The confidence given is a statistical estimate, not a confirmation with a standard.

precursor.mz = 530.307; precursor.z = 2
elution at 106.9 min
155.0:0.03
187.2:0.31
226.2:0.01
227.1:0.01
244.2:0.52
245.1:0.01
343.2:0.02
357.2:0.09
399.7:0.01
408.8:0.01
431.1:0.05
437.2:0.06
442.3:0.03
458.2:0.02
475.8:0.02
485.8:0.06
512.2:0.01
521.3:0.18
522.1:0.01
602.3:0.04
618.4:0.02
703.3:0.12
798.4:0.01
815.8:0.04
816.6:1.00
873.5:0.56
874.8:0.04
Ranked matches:
1. (+229.16)-IVC(+57.02)TIGPA (prob. 99%)
PTMs: a TMT 6/10/11-plex tag on the N-terminus and carbamidomethylation on C3 | Molecular formula: C44[13C]4H83N10[15N]O13S | Calculated monoisotopic mass: 1058.5997 Da | Share of listed intensity explained: 88% | Observed mass: 1058.599 Da | Order taken from the database: I1-V2, P7-A8
Labelled peaks: 187.2 y(2) | 244.2 y(3) | 357.2 y(4) | 458.2 y(5) | 618.4 y(6) | 442.3 b(2) | 602.3 b(3) | 703.3 b(4) | 816.6 b(5) | 873.5 b(6) | 798.4 b(5)-H2O | 521.3 p-H2O 2+

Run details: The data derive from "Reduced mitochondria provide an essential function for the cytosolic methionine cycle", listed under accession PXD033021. Derived from Paratrimastix pyriformis. Sample details: material: cells; tmt channels: differential centrifugation subcellular fractions (LOPIT). The protein sample was treated with trypsin for digestion. MS2 spectra: CID, acquired on Orbitrap Fusion. Fragment m/z values are accurate only to about 0.5.